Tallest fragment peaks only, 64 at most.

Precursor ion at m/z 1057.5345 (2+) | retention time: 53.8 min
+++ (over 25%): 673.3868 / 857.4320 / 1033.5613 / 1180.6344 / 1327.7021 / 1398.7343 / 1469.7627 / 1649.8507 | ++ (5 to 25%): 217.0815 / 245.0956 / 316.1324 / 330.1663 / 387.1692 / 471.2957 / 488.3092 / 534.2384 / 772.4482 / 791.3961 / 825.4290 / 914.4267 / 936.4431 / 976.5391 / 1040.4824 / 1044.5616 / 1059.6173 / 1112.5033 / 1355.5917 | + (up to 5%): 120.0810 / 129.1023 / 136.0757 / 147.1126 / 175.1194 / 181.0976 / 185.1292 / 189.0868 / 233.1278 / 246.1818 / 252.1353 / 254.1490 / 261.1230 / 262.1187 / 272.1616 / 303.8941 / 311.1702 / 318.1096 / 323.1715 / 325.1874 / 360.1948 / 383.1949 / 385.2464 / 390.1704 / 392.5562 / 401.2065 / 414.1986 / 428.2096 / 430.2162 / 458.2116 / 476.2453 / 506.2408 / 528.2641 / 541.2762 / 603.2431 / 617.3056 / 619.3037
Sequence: SEIAPM(ox)AAFFGGFVGQEIVK [99%]
PTMs: oxidation on M6
Calculated monoisotopic mass: 2113.0554 Da
Error: -0.5 ppm
Share of listed intensity explained: 69%
Bonds covered: 14 of 19
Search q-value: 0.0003
Neutral mass: 2113.054 Da
Residues the ladder does not order: S1-E2, P5-M6, G12-F13, G15-Q16, E17-I18
Peaks accounted for:
120.0810 → immonium F
129.1023 → y1-H2O
147.1126 → y1
185.1292 → internal IA
189.0868 → a2
217.0815 → b2
245.0956 → internal PM(ox)
246.1818 → y2
262.1187 → internal FGG
316.1324 → internal APM(ox)
330.1663 → b3
383.1949 → b4-H2O
387.1692 → internal APM(ox)A
401.2065 → b4
414.1986 → internal VGQE
488.3092 → y4
534.2384 → internal PM(ox)AAF
673.3868 → y6
772.4482 → y7
857.4320 → y16++
976.5391 → y9
1033.5613 → y10
1180.6344 → y11
1327.7021 → y12
1398.7343 → y13
1469.7627 → y14

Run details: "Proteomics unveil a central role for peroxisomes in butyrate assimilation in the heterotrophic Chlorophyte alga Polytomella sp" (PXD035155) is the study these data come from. Origin (species): Polytomella sp. SAG 198.80. Sample details: strain: SAG 198.80; material: cells; medium: HAP medium with acetate (1 gC/L); time: exponential growth phase. Digested with trypsin. Acquisition was done on Q Exactive HF.